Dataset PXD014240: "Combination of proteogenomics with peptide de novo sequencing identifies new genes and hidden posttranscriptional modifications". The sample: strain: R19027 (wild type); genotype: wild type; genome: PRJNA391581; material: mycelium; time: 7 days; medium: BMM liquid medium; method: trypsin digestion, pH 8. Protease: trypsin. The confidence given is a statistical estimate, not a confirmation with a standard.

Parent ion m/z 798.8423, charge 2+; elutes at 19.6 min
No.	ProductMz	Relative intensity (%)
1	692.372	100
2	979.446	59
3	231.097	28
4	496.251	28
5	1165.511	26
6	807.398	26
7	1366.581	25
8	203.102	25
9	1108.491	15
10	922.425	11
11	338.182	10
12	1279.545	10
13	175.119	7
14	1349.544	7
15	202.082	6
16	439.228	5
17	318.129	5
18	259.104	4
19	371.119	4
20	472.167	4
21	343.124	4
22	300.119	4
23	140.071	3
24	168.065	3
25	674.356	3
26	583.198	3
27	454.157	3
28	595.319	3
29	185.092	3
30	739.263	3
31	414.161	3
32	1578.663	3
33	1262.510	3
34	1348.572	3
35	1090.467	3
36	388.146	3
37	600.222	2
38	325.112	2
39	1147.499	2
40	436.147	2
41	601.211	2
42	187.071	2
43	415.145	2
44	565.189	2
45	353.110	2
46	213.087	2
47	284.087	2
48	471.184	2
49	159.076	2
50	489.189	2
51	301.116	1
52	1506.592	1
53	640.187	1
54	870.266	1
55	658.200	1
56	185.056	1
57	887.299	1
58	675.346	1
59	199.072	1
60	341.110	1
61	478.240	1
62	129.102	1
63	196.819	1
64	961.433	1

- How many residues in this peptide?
  Length: 15 residues.

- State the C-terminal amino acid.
  Arginine (R).

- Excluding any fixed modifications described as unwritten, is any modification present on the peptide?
  None.

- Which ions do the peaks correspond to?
  175.12 y(1), 338.18 y(2), 439.23 y(3), 496.25 y(4), 595.32 y(5), 692.37 y(6), 807.40 y(7), 922.43 y(8), 979.45 y(9), 1108.49 y(10), 1165.51 y(11), 1279.55 y(12), 1366.58 y(13), 231.10 b(2), 318.13 b(3), 489.19 b(5), 478.24 y(4)-H2O, 674.36 y(6)-H2O, 675.35 y(6)-NH3, 961.43 y(9)-H2O, 1147.50 y(11)-H2O, 1348.57 y(13)-H2O, 213.09 b(2)-H2O, 300.12 b(3)-H2O, 414.16 b(4)-H2O, 415.15 b(4)-NH3, 471.18 b(5)-H2O, 472.17 b(5)-NH3, 600.22 b(6)-H2O, 601.21 b(6)-NH3, 887.30 b(9)-H2O, 203.10 a(2), 159.08 GT internal, 187.07 GE internal, 202.08 SN internal, 259.10 SNG internal, 301.12 NGE internal, 388.15 ESNG internal

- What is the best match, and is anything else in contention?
  TESNGEGDDPVGTYR
Confidence in the match: firm

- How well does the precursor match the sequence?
  Expected m/z 798.8423; deviation +0.1 ppm.

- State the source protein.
  Neutral ceramidase (SMACR_03841, A0A8S9A0L2), residues 732 to 746.